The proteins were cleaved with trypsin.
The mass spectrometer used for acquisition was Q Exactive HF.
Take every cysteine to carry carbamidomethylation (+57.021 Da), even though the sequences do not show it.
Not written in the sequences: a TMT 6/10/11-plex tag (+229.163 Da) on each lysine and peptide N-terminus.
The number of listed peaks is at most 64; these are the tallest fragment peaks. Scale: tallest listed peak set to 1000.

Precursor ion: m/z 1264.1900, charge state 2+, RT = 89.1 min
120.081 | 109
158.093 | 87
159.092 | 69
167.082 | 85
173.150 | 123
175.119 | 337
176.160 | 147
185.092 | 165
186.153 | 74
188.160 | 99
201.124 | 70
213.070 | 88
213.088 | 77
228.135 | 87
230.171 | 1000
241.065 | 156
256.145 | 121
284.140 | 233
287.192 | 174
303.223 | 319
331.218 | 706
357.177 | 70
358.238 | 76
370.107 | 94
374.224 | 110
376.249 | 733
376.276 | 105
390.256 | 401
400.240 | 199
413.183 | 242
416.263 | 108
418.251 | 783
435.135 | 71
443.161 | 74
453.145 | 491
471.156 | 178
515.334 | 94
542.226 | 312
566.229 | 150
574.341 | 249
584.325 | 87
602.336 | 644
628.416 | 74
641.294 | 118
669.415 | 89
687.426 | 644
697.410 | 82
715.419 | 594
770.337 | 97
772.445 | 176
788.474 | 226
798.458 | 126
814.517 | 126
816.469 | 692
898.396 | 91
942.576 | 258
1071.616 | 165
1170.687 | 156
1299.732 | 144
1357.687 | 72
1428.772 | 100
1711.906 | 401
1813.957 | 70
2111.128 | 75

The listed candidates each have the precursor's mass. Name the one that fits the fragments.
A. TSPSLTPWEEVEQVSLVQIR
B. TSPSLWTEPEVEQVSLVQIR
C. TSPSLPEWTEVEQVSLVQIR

Choose A, TSPSLTPWEEVEQVSLVQIR.

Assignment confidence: very high
Fragment assignments:
158.093 y1-NH3
159.092 imm. W
167.082 internal SP-H2O
175.119 y1
185.092 internal SP
201.124 internal SL
228.135 internal QV
230.171 intact tag
256.145 internal PW-CO
284.140 internal PW
303.223 a1
331.218 b1
357.177 internal VEQ
390.256 a2
400.240 b2-H2O
413.183 internal PWE
416.263 y3
418.251 b2
515.334 y4
542.226 internal PWEE
574.341 a4
584.325 b4-H2O
602.336 b4
628.416 y5
641.294 internal PWEEV
687.426 a5
697.410 b5-H2O
715.419 b5
770.337 internal PWEEVE
788.474 a6
798.458 b6-H2O
814.517 y7
816.469 b6
942.576 y8
1071.616 y9
1170.687 y10
1299.732 y11
1357.687 b10
1428.772 y12
1711.906 y14